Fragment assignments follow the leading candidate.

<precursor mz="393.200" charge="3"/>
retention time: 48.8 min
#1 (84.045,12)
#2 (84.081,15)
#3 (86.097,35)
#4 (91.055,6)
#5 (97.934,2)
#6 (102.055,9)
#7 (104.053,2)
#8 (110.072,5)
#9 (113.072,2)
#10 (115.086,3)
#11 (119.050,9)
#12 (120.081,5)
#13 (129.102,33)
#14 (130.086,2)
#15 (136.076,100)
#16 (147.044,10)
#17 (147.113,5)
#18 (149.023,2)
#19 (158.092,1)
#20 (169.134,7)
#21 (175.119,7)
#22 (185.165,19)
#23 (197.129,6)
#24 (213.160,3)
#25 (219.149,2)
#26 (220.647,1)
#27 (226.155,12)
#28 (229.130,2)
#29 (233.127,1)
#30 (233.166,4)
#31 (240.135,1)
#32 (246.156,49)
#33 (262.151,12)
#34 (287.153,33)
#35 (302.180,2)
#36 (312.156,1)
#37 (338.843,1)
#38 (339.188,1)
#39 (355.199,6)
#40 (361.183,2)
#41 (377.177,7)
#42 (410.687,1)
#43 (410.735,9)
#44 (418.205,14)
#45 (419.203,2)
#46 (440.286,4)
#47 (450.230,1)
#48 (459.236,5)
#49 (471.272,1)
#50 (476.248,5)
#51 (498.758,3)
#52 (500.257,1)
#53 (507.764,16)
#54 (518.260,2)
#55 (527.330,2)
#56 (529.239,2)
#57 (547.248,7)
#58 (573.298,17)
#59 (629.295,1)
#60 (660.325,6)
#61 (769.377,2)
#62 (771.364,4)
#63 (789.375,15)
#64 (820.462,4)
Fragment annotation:
ion	m/z
imm E-H2O	84.045
imm K-NH3	84.081
imm L/I	86.097
imm E	102.055
imm Y	136.076
y1-NH3	158.092
y1	175.119
internal PK	226.155
y2-NH3	229.130
a2	233.127
y2	246.156
y9 3+	338.843
internal PKE	355.199
y3	361.183
y4	418.205
y8-H2O 2+	450.230
y8 2+	459.236
y9-H2O 2+	498.758
y9 2+	507.764
b4	518.260
y5-H2O	529.239
y5	547.248
y6	660.325
y7-H2O	771.364
y7	789.375
Sequence: YPKELEGN(+0.98)AR (secure, 99%)
Mods: deamidation on N8; Monoisotopic mass: 1176.5775 Da; Matched intensity: 58%; Cleavages seen: 9 of 9; Organism: Nematostella vectensis; Order not fixed by the main ion series: none

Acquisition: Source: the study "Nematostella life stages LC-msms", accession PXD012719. The biological source of the sample is Nematostella vectensis. Digestion enzyme: trypsin. Peptides were fragmented with HCD and the spectra were recorded on Q Exactive.